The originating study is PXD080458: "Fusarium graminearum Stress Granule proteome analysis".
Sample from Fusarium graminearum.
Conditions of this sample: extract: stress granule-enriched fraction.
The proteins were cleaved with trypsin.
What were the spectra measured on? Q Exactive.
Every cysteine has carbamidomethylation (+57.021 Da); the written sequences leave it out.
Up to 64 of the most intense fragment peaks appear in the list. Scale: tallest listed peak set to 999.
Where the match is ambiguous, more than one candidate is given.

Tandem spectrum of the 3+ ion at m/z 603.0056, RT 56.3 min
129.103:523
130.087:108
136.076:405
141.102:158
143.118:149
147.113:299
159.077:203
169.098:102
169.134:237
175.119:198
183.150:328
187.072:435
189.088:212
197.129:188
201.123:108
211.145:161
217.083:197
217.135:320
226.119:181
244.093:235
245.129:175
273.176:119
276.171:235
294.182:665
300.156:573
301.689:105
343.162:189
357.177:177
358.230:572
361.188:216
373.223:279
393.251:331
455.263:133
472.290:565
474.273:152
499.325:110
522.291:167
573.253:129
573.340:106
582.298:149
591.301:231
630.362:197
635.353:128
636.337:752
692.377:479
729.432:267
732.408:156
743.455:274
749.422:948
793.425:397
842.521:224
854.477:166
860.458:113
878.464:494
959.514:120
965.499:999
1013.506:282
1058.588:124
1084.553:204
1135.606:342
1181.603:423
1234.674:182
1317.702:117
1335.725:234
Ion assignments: y1-H2O at 129.103; y1-NH3 at 130.087; y1 at 147.113; a2 at 169.134; int(SE-CO) at 189.088; b2 at 197.129; int(TV) at 201.123; int(SE) at 217.083; int(PF-CO) at 217.135; int(NE) at 244.093; int(PF) at 245.129; y2-H2O at 276.171; y2 at 294.182; int(NEV) at 343.162; int(ELN) at 357.177; int(PFK) at 373.223; y3 at 393.251; b4-NH3 at 455.263; b4 at 472.290; int(PFKT) at 474.273; y4 at 522.291; b5 at 573.340; int(PFKTVG) at 630.362; y5 at 636.337; b7 at 729.432; y13^2 at 732.408; y6 at 749.422; b8 at 842.521; y15^2 at 854.477; y7-H2O at 860.458; y7 at 878.464; y8 at 965.499; b10 at 1058.588; y10 at 1135.606; y11 at 1234.674; y12-H2O at 1317.702; y12 at 1335.725
Plausible peptides:
1. VPFKTVGLSELNEVFK: 99%
Modifications: none | Chemical formula: C85H135N19O24 | Theoretical neutral mass: 1805.9927 Da | Intensity explained: 62% | Backbone bonds with an ion: 15 of 15 | Precursor neutral mass: 1805.995 Da